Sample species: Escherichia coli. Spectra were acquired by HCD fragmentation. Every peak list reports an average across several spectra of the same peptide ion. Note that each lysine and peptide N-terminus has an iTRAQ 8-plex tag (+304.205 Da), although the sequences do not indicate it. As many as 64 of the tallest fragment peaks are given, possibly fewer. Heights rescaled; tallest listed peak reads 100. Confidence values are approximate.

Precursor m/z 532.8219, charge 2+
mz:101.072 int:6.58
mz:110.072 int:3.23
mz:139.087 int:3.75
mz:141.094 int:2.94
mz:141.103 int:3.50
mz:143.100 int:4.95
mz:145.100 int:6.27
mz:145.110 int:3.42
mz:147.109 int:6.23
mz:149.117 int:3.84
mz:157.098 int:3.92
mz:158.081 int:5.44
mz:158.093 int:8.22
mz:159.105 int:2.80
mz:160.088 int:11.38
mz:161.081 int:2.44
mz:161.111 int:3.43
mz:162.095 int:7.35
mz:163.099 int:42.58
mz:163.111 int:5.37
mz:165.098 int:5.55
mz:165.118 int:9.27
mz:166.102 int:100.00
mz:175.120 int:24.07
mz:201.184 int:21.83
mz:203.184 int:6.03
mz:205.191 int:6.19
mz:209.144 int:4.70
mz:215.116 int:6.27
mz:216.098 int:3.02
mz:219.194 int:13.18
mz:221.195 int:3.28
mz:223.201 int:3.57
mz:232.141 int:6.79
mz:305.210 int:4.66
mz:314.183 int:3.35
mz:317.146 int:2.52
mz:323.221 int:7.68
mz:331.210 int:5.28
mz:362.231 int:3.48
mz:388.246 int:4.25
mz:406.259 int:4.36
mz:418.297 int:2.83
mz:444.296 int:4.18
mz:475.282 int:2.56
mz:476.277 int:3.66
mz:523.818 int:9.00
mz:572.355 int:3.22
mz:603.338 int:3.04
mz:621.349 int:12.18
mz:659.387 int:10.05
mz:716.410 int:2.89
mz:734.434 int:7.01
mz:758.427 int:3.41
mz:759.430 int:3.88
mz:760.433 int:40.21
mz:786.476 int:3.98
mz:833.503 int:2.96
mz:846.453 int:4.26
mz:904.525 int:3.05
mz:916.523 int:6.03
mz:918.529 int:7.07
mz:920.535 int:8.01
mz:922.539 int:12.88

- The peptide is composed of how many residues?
  A total of 7 residues.

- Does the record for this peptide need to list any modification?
  None to report.

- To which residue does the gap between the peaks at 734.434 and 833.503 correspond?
  For a gap of 99.069, the match is valine (V), with residue mass 99.068.

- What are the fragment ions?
  - y1, 175.120
- y2, 232.141
- y3, 331.210
- y4, 444.296
- y5, 572.355
- y6, 659.387
- b1, 406.259
- b3, 621.349
- b4, 734.434
- b5, 833.503
- y1-NH3, 158.093
- y2-NH3, 215.116
- y3-NH3, 314.183
- b2-H2O, 475.282
- b3-H2O, 603.338
- p-H2O(2+), 523.818
- Imm-Q, 101.072
- intact tag, 305.210

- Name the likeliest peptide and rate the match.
  1) TSQIVGR, probability 99%

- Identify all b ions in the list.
  b1, b3, b4 and b5.

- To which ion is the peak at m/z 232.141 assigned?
  m/z 232.141 = y2; the last 2 residues (GR), charge 1+.

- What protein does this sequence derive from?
  Ribonuclease R (rnr, P21499), residues 149 to 155.